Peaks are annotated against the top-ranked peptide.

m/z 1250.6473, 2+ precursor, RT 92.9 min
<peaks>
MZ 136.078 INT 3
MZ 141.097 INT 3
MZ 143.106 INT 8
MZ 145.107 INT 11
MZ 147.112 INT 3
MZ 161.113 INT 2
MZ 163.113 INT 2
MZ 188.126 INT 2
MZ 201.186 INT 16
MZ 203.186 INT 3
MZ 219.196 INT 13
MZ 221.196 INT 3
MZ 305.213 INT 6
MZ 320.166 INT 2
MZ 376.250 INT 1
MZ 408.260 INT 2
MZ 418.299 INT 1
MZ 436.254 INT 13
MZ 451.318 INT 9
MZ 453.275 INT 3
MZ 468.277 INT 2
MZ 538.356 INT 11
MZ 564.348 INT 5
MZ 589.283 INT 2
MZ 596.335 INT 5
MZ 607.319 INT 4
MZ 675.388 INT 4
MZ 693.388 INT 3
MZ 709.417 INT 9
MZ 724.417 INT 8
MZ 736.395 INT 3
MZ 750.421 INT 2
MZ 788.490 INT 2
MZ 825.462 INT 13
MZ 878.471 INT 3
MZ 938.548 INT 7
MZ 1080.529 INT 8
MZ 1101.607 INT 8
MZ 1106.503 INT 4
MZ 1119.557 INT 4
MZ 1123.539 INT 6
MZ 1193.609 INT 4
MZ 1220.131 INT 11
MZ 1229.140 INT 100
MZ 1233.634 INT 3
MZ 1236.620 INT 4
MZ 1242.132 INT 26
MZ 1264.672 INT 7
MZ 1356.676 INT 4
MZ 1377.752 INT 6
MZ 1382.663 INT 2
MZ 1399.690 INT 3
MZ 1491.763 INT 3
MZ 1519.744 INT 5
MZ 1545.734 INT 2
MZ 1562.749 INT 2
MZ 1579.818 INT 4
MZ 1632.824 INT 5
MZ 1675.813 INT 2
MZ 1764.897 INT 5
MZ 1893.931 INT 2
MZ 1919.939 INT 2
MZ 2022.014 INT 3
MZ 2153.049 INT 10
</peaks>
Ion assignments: {"451.318": "y1 +K(+304.21)", "538.356": "y2 +S", "724.417": "y4 +GE", "825.462": "y5 +T", "938.548": "y6 +I", "1101.607": "y7 +Y", "1264.672": "y8 +Y", "1377.752": "y9 +I", "1123.539": "b7", "1236.620": "b8 +I", "1399.690": "b9 +Y", "1562.749": "b10 +Y", "1675.813": "b11 +I", "1106.503": "b7-NH3", "1382.663": "b9-NH3", "1545.734": "b10-NH3", "1242.132": "precursor-NH3²⁺", "136.078": "imm(Y)", "305.213": "intact tag"}
Candidate: M(+15.99)K(+304.21)EGQNDIYYITGESK(+304.21)
Conf.: 0.99
Chemical formula: C95[13C]14H174N26[15N]2O36S
Monoisotopic mass: 2499.2777 Da
Error: +1.0 ppm
Bonds covered: 8 of 15
Observed mass: 2499.280 Da
Order not shown by the fragments: M1-D7, G13-E14

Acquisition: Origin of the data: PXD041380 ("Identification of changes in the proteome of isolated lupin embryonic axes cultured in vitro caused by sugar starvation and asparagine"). Organisms in this study: Lupinus albus and Lupinus mutabilis. The sample: material: embryonic axes; time: 96 h in vitro culture; medium: Heller medium. The protein sample was treated with trypsin for digestion. MS instrument: Q Exactive.